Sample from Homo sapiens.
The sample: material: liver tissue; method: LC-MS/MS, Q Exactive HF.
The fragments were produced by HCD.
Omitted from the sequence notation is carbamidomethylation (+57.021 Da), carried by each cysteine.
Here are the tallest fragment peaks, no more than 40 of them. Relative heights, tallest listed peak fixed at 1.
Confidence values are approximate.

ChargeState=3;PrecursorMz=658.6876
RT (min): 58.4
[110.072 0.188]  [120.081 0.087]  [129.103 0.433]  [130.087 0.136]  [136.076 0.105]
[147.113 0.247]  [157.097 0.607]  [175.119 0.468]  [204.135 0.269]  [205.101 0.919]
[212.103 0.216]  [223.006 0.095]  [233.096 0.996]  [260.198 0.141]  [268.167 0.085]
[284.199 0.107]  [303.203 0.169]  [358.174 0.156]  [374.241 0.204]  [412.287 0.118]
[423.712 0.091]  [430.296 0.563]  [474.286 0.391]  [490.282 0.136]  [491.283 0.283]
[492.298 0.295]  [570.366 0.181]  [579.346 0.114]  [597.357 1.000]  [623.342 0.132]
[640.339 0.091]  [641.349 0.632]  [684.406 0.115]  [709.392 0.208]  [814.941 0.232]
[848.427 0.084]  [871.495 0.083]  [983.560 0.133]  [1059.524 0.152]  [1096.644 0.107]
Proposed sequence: TMLPNPSHLEAVNPVAVGK, probability 99%
PTMs: none
Elemental formula: C87H144N24O26S
Monoisotopic mass: 1973.0404 Da
Explained intensity: 44%
Backbone bonds with an ion: 11 of 18
Protein: 2-oxoadipate dehydrogenase complex component E1 (DHTKD1, Q96HY7)
Ions assigned: 110.072 = imm H; 129.103 = y1-H2O; 130.087 = y1-NH3; 147.113 = y1; 204.135 = y2; 205.101 = a2; 233.096 = b2; 268.167 = PVA internal; 303.203 = y3; 374.241 = y4; 570.366 = y6; 684.406 = y7; 709.392 = y14++; 814.941 = y16++; 871.495 = y17++; 983.560 = y10; 1096.644 = y11